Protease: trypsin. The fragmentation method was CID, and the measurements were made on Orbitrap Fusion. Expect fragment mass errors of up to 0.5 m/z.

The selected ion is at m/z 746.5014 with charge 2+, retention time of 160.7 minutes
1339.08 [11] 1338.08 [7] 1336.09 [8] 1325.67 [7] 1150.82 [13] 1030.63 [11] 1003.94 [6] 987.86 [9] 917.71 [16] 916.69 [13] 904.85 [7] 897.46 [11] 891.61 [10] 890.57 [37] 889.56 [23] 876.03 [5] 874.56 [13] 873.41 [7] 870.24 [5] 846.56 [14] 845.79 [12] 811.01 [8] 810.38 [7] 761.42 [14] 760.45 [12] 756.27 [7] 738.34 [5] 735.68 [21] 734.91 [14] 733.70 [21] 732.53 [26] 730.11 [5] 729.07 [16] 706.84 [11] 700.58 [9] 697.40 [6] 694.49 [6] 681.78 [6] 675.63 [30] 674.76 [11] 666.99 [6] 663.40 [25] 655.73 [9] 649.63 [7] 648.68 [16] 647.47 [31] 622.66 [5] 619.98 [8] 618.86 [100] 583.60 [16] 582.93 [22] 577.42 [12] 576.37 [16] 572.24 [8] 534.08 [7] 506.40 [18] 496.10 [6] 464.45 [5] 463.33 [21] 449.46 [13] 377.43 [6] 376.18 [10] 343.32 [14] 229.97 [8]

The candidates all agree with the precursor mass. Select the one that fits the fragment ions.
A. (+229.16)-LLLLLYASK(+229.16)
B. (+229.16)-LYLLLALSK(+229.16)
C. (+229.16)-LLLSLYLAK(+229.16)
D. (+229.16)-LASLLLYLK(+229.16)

Select B ((+229.16)-LYLLLALSK(+229.16)). Matched b and y ions by option: 6 for A, 11 for B, 2 for C and 4 for D.

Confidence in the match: confident, 99%
Assignments:
- b1, 343.32
- y1, 376.18
- y2, 463.33
- y2 isotope, 464.45
- b2, 506.40
- y3, 576.37
- y4, 647.47
- b4, 732.53
- y5, 760.45
- b6, 916.69